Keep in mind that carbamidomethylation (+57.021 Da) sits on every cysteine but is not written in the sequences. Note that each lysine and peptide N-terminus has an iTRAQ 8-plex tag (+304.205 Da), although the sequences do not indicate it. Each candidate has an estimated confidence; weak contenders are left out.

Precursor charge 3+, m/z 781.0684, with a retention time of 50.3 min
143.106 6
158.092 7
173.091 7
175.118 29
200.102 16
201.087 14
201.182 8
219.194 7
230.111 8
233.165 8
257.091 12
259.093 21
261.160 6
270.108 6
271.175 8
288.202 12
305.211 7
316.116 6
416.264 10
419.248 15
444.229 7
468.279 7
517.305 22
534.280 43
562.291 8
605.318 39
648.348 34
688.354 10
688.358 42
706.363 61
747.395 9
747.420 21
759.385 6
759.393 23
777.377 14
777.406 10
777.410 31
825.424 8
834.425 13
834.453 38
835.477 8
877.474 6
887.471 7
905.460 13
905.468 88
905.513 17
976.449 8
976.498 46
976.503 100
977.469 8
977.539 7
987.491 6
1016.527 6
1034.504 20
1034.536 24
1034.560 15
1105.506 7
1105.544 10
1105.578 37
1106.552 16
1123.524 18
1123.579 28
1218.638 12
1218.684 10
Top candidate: NDATAQAFLAEASVMTQLR [high]
PTMs: only the fixed ones
Calculated mass: 2340.2050 Da
Matched intensity: 58%
Protein: Tyrosine-protein kinase (CSK, A0ABI8A1D8)
Position in protein: 226-244
Protein's organism: Felis catus
Precursor neutral mass: 2340.183 Da
Ion assignments: y1-NH3 158.092, internal-AT 173.091, y1 175.118, internal-AQ 200.102, internal-AE 201.087, internal-TQ 230.111, internal-FL-CO 233.165, internal-FL 261.160, y2-NH3 271.175, y2 288.202, cleaved tag 305.211, y3 416.264, b1 419.248, y4 517.305, b2 534.280, b3 605.318, y5 648.348, b4-H2O 688.358, b4 706.363, y6 747.420, b5-H2O 759.393, b5 777.406, y7 834.453, y8-H2O 887.471, b6 905.460, b7 976.498, y9-H2O 1016.527, y9 1034.536, b8-H2O 1105.544, y10 1105.578, b8-NH3 1106.552, b8 1123.579, y11 1218.638

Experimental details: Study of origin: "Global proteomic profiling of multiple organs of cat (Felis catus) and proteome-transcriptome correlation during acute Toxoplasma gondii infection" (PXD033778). Biological source: Felis catus. Conditions of this sample: time: 7 days post-infection. The proteins had been digested by trypsin. The experiment used TripleTOF 5600 as its mass spectrometer.